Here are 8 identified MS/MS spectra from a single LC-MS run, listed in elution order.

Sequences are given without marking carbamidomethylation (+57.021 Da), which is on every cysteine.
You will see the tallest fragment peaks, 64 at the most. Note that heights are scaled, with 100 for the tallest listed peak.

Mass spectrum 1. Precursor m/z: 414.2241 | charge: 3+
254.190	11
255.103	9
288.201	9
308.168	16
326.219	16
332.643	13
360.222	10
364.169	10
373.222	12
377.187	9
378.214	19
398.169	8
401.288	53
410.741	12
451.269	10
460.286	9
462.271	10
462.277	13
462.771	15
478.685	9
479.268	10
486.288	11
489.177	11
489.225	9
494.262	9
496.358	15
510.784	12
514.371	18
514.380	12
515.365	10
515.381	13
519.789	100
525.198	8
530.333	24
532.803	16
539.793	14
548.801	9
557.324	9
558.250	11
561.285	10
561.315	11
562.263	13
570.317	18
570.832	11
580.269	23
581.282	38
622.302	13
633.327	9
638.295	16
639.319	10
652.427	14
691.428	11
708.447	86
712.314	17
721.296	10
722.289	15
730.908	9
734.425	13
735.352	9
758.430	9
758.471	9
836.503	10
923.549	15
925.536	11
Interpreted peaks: 288.201 = y2 +IR, 401.288 = y3 +L, 514.371 = y4 +I, 326.219 = y5++ +H, 708.447 = y6 +G, 836.503 = y7 +Q, 923.549 = y8 +S, 462.277 = y8++, 519.789 = y9++ +D, 570.317 = y10++ +T, 496.358 = y4-H2O, 691.428 = y6-NH3, 510.784 = y9-H2O++, 561.315 = y10-H2O++
Ranking:
- TTDSQGHILIR - 0.99
Share of listed intensity explained: 39%; Order not shown by the fragments: I10-R11

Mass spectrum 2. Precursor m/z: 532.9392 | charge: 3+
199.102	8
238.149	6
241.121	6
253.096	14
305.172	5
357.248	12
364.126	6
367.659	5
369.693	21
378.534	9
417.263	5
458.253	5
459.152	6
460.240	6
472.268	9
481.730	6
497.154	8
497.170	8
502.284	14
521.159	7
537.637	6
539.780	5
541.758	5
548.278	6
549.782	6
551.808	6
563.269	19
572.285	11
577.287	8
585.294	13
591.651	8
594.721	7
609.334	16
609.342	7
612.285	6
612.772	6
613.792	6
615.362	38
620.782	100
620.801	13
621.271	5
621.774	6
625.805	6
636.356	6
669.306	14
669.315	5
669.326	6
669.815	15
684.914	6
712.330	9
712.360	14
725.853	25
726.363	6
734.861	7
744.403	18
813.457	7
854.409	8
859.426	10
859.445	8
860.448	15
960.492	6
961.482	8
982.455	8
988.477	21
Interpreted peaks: 357.248 = y3 +PLK, 472.268 = y4 +D, 609.334 = y5 +H, 305.172 = y5++, 369.693 = y6++ +E, 982.455 = y8 +ED, 548.278 = y9++ +L, 613.792 = y10++ +M, 502.284 = b4, 615.362 = b5 +L, 744.403 = b6 +E, 859.426 = b7 +D, 988.477 = b8 +E, 563.269 = b9++ +H, 620.782 = b10++ +D, 669.315 = b11++ +P, 725.853 = b12++ +L
Ranking:
- TRLMLEDEHDPLK - 0.99
Share of listed intensity explained: 48%; Order not shown by the fragments: T1-L3

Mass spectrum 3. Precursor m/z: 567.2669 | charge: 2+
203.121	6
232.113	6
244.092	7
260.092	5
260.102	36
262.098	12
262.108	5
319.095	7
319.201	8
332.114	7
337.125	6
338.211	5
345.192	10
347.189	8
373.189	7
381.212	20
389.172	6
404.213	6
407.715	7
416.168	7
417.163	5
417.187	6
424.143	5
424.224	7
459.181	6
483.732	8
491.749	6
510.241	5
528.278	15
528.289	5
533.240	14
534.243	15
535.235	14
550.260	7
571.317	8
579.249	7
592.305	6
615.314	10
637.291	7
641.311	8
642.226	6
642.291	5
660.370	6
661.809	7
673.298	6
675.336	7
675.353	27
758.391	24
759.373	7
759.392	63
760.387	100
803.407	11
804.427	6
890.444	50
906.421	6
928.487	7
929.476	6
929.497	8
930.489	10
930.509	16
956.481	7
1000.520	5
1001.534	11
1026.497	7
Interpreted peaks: 381.212 = y3 +YAK, 528.278 = y4 +F, 675.353 = y5 +F, 803.407 = y6 +Q, 890.444 = y7 +S, 244.092 = b2 +DQ, 459.181 = b4 +SQ
Ranking:
- DQSQFFYAK - 0.99
Share of listed intensity explained: 18%; Order not shown by the fragments: D1-Q2, Y7-K9

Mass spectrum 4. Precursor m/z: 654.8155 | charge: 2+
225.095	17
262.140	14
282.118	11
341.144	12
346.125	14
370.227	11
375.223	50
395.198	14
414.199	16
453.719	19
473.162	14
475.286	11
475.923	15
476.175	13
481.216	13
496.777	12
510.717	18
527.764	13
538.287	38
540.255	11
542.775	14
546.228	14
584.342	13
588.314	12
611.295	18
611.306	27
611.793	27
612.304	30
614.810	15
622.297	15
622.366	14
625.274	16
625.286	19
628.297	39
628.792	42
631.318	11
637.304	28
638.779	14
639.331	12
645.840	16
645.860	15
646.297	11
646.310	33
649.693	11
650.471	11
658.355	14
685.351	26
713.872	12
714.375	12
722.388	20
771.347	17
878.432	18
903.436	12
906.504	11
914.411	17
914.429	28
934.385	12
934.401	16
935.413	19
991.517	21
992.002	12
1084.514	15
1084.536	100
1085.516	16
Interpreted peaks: 262.140 = y2 +DK, 375.223 = y3 +L, 538.287 = y4 +Y, 685.351 = y5 +F, 914.429 = y7 +ND, 1084.536 = y9 +GL, 542.775 = y9++, 611.295 = y10++ +H, 225.095 = b2 +SH, 282.118 = b3 +G, 395.198 = b4 +L, 771.347 = b7 +NDF, 934.401 = b8 +Y, 646.297 = p-NH3++, 611.793 = y10++ 13C, 935.413 = b8 13C
Ranking:
- SHGLNDFYLDK - 0.99
Share of listed intensity explained: 35%; Order not shown by the fragments: N5-D6, D10-K11

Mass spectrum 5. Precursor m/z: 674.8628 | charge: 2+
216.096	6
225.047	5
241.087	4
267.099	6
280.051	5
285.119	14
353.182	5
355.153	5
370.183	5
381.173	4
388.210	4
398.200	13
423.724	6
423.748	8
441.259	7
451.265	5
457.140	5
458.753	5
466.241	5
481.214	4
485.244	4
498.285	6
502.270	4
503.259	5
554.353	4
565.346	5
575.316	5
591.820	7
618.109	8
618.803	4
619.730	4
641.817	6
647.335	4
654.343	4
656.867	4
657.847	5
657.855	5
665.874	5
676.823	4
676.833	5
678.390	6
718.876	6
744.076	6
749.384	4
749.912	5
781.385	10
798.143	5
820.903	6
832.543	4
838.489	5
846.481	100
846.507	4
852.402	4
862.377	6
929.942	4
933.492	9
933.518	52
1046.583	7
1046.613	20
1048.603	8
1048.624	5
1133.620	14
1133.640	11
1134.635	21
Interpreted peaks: 451.265 = y3 +YIR, 678.390 = y5 +NI, 846.481 = y7 +PA, 423.748 = y7++, 933.518 = y8 +S, 1046.613 = y9 +L, 1133.640 = y10 +S, 216.096 = b2 +NT, 458.753 = y8-NH3++, 285.119 = b3-H2O, 398.200 = b4-H2O, 485.244 = b5-H2O
Ranking:
- NTSLSPANIYIR - 0.99
Share of listed intensity explained: 45%; Order not shown by the fragments: N1-T2, P6-A7, N8-I9, Y10-R12

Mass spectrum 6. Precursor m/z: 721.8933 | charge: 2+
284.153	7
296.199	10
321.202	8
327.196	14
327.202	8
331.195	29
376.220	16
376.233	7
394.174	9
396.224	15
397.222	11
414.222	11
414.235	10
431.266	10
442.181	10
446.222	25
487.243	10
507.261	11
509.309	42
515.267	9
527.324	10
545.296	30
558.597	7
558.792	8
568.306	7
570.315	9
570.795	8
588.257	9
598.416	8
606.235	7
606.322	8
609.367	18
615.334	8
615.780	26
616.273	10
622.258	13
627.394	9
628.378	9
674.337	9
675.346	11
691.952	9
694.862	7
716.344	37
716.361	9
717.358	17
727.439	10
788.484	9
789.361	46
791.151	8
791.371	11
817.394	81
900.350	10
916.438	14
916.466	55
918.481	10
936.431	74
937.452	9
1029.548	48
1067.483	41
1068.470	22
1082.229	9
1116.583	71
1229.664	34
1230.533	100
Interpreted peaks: 716.344 = y6, 817.394 = y7 +T, 916.466 = y8 +V, 1029.548 = y9 +I, 515.267 = y9++, 1116.583 = y10 +S, 558.792 = y10++, 1229.664 = y11 +L, 615.334 = y11++, 327.202 = b3 +NVL, 414.235 = b4 +S, 527.324 = b5 +I, 727.439 = b7 +VT, 606.322 = y11-H2O++, 396.224 = b4-H2O, 509.309 = b5-H2O, 609.367 = b6-NH3
Ranking:
- NVLSIVTPEVDEK - 0.99
Share of listed intensity explained: 38%; Order not shown by the fragments: N1-V2, P8-K13
Another precursor seems to contribute: IVYMFDEVDPSK, charge 2, m/z 721.85; its peaks: 331.195 = y3, 446.222 = y4, 507.261 = b4, 545.296 = y5, 674.337 = y6, 789.361 = y7, 936.431 = y8, 1230.533 = y10

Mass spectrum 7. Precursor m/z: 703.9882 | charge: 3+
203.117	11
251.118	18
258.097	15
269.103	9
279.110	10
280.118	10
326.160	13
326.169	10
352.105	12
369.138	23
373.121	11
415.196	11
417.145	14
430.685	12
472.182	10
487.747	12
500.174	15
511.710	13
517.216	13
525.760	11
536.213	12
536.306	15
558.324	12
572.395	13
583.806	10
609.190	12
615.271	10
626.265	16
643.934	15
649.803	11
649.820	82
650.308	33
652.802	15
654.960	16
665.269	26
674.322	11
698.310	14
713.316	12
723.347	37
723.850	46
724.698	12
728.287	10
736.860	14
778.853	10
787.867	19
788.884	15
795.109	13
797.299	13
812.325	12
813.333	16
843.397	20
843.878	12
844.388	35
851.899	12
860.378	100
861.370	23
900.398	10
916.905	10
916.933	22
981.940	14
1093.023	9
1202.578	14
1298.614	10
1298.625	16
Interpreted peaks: 626.265 = y5, 860.378 = y7 +PH, 430.685 = y7++, 1298.625 = y11, 649.820 = y11++, 723.347 = y12++ +F, 787.867 = y13++ +E, 981.940 = y16++ +MEQ, 654.960 = y16+++, 536.213 = b4, 665.269 = b5 +E, 812.325 = b6 +F, 851.899 = b14++, 778.853 = y13-H2O++, 843.397 = y14-NH3++, 251.118 = a2, 698.310 = p-NH3+++, 326.169 = internal PDL, 536.306 = internal PDLIP, 723.850 = y12++ 13C
Ranking:
- FMEQEFPDLIPHMSTCK - 0.90
Share of listed intensity explained: 46%; Order not shown by the fragments: M2-Q4, P7-I10, P11-H12, M13-S14, T15-K17

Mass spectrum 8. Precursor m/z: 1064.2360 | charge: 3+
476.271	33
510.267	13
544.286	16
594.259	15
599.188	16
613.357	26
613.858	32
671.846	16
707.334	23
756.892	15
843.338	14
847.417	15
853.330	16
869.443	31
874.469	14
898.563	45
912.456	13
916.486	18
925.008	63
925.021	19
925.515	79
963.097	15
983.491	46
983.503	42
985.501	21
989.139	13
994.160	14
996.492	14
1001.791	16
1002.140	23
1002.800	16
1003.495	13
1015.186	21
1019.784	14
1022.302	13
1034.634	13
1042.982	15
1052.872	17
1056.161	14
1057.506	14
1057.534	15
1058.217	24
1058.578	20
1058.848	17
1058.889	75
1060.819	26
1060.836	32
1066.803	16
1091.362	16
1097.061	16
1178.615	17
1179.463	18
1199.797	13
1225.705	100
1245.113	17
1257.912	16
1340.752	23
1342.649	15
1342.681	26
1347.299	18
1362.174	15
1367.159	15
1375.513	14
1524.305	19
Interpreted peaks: 476.271 = y4, 898.563 = y8, 1225.705 = y11 +PET, 613.357 = y11++, 925.008 = y17++, 594.259 = b5, 707.334 = b6 +I, 1342.681 = b13, 671.846 = b13++, 869.443 = b17++, 983.491 = b19++ +NN, 1245.113 = b24++, 916.486 = y17-NH3++, 1058.217 = p-H2O+++, 510.267 = internal PANIN, 613.858 = y11++ 13C, 925.515 = y17++ 13C
Ranking:
- STYQNIIASHGGIPANINNPETPVLLSEIK - 0.90
Share of listed intensity explained: 41%; Order not shown by the fragments: S1-N5, I7-I13, P14-I17, P20-T22, P23-V24, S27-K30

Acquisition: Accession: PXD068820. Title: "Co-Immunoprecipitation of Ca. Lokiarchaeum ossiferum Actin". Taxon: Candidatus Lokiarchaeum ossiferum. The sample: material: formaldehyde-crosslinked cell lysate; treatment: anti-Lokiactin antibody pull-down; extract: immunoprecipitation, on-bead digest. The enzyme used for digestion was trypsin. Spectra from timsTOF HT.